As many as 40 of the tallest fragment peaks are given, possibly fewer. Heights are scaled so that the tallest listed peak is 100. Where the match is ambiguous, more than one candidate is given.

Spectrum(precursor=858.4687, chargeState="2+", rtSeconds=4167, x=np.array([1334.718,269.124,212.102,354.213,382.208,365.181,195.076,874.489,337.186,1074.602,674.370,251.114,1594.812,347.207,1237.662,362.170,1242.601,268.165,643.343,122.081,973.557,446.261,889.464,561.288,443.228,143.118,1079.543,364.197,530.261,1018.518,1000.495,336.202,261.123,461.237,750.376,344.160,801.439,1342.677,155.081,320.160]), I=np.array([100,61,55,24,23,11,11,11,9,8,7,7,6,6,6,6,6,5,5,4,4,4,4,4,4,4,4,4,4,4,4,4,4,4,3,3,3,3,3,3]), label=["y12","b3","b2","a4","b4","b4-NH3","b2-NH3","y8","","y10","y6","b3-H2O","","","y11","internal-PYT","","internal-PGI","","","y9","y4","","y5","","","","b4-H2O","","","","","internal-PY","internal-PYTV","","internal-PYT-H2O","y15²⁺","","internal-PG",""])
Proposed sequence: NPGIPYTVSIIDEAVK (90%)
Molecular formula: C78H126N18O25
Monoisotopic mass: 1714.9142 Da
Precursor error: +5.1 ppm
Residues the ladder does not order: S9-I10, E13-K16

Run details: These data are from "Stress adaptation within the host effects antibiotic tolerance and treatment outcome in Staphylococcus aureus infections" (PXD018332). organism=Staphylococcus aureus. Protease for the digest: trypsin. Data acquired on Q Exactive.